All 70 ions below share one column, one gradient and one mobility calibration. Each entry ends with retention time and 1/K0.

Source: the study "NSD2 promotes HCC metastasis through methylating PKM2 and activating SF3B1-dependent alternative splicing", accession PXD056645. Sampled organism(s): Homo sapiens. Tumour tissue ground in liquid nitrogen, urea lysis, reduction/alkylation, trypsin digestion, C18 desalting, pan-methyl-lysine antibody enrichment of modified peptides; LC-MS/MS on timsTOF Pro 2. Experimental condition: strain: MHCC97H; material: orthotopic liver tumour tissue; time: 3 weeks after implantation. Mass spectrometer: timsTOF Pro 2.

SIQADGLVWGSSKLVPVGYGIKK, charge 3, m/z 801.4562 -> 1/K0 1.040, RT 46.7 min
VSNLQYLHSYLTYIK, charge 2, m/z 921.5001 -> 1/K0 1.213, RT 47.9 min
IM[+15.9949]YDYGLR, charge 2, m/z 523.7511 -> 1/K0 0.889, RT 30.4 min
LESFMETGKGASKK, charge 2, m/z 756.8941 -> 1/K0 1.055, RT 14.5 min
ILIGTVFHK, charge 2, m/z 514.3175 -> 1/K0 0.888, RT 36.1 min
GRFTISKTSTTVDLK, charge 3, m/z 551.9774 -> 1/K0 0.869, RT 22.6 min
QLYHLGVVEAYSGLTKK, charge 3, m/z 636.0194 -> 1/K0 0.928, RT 36.4 min
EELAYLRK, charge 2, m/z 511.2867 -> 1/K0 0.852, RT 20.2 min
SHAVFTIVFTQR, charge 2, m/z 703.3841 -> 1/K0 1.021, RT 41.0 min
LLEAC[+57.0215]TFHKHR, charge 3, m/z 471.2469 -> 1/K0 0.805, RT 12.5 min
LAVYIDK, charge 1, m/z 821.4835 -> 1/K0 1.316, RT 25.1 min
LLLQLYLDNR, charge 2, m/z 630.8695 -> 1/K0 0.949, RT 51.4 min
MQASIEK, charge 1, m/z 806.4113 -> 1/K0 1.303, RT 10.6 min
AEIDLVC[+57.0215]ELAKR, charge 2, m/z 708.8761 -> 1/K0 1.008, RT 38.6 min
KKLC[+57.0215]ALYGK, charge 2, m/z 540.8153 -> 1/K0 0.892, RT 11.3 min
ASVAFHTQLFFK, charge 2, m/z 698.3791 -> 1/K0 1.011, RT 41.2 min
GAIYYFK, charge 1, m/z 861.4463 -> 1/K0 1.317, RT 30.1 min
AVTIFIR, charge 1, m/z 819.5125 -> 1/K0 1.311, RT 36.2 min
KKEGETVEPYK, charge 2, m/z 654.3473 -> 1/K0 0.949, RT 8.4 min
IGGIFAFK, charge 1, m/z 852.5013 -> 1/K0 1.322, RT 43.2 min
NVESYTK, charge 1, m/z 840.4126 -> 1/K0 1.295, RT 9.5 min
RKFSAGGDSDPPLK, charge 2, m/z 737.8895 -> 1/K0 1.004, RT 12.1 min
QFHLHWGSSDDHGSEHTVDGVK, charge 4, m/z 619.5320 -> 1/K0 0.882, RT 22.7 min
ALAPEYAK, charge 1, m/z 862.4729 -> 1/K0 1.306, RT 15.4 min
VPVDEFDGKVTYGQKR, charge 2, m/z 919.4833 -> 1/K0 1.132, RT 23.5 min
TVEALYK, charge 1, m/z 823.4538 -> 1/K0 1.308, RT 17.9 min
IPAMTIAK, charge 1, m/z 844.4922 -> 1/K0 1.315, RT 25.5 min
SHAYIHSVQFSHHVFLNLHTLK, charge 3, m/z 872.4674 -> 1/K0 1.109, RT 31.9 min
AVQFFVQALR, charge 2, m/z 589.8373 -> 1/K0 0.890, RT 47.8 min
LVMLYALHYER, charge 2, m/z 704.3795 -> 1/K0 1.040, RT 42.3 min
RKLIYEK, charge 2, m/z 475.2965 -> 1/K0 0.872, RT 9.4 min
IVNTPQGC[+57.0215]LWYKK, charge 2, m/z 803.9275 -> 1/K0 1.060, RT 28.9 min
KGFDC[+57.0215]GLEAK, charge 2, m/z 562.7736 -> 1/K0 0.911, RT 15.0 min
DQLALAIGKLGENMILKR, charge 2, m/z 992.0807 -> 1/K0 1.316, RT 52.0 min
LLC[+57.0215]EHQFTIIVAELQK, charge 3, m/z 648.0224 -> 1/K0 0.915, RT 51.3 min
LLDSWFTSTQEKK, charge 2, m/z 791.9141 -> 1/K0 1.072, RT 38.6 min
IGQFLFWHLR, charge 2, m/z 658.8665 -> 1/K0 0.975, RT 51.7 min
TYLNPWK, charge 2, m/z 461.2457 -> 1/K0 0.804, RT 31.0 min
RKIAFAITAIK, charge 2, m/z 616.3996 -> 1/K0 0.957, RT 29.8 min
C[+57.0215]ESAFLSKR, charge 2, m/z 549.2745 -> 1/K0 0.871, RT 15.1 min
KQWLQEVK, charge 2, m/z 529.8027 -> 1/K0 0.879, RT 19.4 min
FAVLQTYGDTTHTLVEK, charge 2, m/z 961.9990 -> 1/K0 1.205, RT 37.3 min
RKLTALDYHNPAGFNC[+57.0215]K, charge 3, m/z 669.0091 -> 1/K0 0.957, RT 22.2 min
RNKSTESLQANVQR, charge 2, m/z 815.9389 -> 1/K0 1.056, RT 9.1 min
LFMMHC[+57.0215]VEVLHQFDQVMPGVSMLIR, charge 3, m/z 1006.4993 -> 1/K0 1.102, RT 58.6 min
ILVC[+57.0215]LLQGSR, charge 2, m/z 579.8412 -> 1/K0 0.898, RT 41.1 min
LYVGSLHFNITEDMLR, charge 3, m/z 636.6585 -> 1/K0 0.840, RT 52.1 min
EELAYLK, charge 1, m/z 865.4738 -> 1/K0 1.314, RT 25.2 min
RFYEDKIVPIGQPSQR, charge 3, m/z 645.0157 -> 1/K0 0.868, RT 28.6 min
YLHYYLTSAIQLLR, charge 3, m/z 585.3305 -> 1/K0 0.883, RT 52.3 min
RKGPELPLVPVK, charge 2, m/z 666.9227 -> 1/K0 0.972, RT 28.9 min
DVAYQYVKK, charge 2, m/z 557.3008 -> 1/K0 0.886, RT 16.8 min
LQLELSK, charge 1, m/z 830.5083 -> 1/K0 1.315, RT 27.7 min
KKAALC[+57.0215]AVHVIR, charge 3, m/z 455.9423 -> 1/K0 0.835, RT 13.6 min
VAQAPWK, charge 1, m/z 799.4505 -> 1/K0 1.304, RT 17.7 min
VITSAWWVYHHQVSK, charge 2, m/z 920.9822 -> 1/K0 1.201, RT 32.0 min
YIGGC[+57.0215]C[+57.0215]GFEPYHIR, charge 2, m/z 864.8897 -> 1/K0 1.083, RT 32.2 min
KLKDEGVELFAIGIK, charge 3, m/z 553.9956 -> 1/K0 0.856, RT 42.1 min
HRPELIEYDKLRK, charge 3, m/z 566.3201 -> 1/K0 0.858, RT 18.0 min
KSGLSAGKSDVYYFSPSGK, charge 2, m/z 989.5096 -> 1/K0 1.184, RT 25.4 min
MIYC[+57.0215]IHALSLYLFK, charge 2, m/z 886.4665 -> 1/K0 1.185, RT 55.3 min
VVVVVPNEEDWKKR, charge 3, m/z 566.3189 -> 1/K0 0.836, RT 29.5 min
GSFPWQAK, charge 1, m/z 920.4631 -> 1/K0 1.318, RT 31.4 min
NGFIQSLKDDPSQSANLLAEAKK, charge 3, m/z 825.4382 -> 1/K0 1.071, RT 38.4 min
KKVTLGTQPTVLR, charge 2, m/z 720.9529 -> 1/K0 1.028, RT 18.8 min
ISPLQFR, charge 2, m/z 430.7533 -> 1/K0 0.787, RT 32.4 min
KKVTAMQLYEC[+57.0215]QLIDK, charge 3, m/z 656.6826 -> 1/K0 0.862, RT 32.1 min
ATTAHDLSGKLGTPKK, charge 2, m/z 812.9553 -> 1/K0 1.116, RT 12.0 min
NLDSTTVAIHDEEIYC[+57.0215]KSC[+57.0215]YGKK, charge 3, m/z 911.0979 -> 1/K0 1.094, RT 26.7 min
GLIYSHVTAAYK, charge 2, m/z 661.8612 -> 1/K0 0.971, RT 25.2 min